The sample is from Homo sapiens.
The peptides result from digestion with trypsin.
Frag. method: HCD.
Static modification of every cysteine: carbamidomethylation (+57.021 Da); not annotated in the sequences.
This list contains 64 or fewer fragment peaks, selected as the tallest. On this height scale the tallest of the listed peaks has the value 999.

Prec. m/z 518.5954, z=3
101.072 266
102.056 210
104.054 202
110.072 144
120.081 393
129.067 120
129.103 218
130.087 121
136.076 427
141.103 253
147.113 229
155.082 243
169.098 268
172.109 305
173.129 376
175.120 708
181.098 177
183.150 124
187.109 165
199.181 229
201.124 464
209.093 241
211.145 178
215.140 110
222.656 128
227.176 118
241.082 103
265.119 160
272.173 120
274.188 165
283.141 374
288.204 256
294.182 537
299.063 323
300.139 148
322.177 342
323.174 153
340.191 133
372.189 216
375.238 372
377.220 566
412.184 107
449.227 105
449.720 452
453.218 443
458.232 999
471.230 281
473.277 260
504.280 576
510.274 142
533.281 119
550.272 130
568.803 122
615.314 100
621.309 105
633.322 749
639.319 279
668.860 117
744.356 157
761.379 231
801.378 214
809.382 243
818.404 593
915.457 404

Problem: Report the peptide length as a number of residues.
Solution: Peptide length = 14 residues.

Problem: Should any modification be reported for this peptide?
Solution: None to report.

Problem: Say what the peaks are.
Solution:
458.232: y8^2+
633.322: y5
175.120: y1
818.404: y7
504.280: y4
201.124: int. TV
449.720: y8-17^2+
453.218: b4-18
915.457: y8
173.129: int. TV-28
283.141: int. PGQ
375.238: y3
322.177: b3-18
471.230: b4
639.319: b6
169.098: int. PA
101.072: immonium Q
141.103: int. PA-28
155.082: int. PG
209.093: b2-18
761.379: y6
372.189: y6-18^2+
801.378: y7-17
102.056: a1
104.054: immonium M
211.145: int. PI
274.188: y2
744.356: y6-17
323.174: int. PAPG
300.139: int. MPA
510.274: int. PIMPA
340.191: b3
550.272: b5-18
183.150: int. PI-28
412.184: int. PGQE
621.309: b6-18
449.227: y8-18^2+
615.314: y5-18

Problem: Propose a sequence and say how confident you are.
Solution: EPIMPAPGQEETVR (confidence 99%)

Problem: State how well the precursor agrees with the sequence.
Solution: By calculation the m/z is 518.5925, which means an error of +5.7 ppm.

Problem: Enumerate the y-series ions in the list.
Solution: y1, y2, y3, y4, y5, y6, y7 and y8.